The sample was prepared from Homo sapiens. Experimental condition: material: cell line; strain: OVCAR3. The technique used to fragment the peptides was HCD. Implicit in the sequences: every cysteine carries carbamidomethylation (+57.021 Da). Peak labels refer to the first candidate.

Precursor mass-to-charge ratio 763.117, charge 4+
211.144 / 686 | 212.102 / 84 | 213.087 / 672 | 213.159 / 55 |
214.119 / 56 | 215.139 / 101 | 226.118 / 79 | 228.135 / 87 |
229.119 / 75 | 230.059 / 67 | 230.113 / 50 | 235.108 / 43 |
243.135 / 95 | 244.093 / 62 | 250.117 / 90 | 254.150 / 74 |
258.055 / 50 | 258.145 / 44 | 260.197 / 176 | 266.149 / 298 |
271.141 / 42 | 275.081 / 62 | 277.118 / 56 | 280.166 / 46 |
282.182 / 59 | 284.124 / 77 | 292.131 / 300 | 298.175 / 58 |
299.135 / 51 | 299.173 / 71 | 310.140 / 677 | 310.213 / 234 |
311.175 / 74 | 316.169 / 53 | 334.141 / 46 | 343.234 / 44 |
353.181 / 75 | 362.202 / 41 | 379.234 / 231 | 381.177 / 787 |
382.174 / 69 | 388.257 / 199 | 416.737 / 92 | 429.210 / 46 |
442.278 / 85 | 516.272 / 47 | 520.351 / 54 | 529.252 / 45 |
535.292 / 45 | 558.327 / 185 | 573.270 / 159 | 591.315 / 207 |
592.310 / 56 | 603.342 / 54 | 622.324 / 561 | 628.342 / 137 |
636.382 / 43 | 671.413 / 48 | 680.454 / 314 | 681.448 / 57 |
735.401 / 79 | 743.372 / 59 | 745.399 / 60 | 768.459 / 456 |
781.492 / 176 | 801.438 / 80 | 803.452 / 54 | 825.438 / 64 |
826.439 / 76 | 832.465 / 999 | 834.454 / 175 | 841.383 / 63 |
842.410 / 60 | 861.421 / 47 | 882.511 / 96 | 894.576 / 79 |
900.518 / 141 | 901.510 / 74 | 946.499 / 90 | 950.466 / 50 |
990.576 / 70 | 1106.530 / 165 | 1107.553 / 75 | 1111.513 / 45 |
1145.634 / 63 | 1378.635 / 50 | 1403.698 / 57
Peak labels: 260.197 -> y2 +IK | 388.257 -> y4 +GA | 535.292 -> y5 +M(ox) | 622.324 -> y6 +S | 735.401 -> y7 +L | 832.465 -> y8 +P | 416.737 -> y8^2+ | 946.499 -> y9 +N | 1106.530 -> y10 +C | 213.087 -> b2 +DP | 310.140 -> b3 +P | 381.177 -> b4 +A | 591.315 -> b6 +PL | 900.518 -> b9 +PLV | 558.327 -> y6-CH4SO | 671.413 -> y7-CH4SO | 768.459 -> y8-CH4SO | 292.131 -> b3-H2O | 882.511 -> b9-H2O | 353.181 -> a4 | 211.144 -> internal PL | 212.102 -> internal NP | 213.159 -> internal LV | 266.149 -> internal PPA | 275.081 -> internal CN | 280.166 -> internal PLS-H2O | 282.182 -> internal APL | 298.175 -> internal PLS | 310.213 -> internal PLV | 379.234 -> internal PAPL | 520.351 -> internal PLPLV | 573.270 -> internal PLSM(ox)GA
Best match: DPPAPLPLVIWHGMGDSCCNPLSM(ox)GAIK
Posterior probability: 0.99
Formula: C133H209N35O39S4 | Calculated monoisotopic mass: 3048.4330 Da | Matched intensity: 67% | Cleavages seen: 13 of 27 | Protein: Palmitoyl-protein thioesterase 1 (PPT1, P50897) | Position in protein: 28-55 | Species: Homo sapiens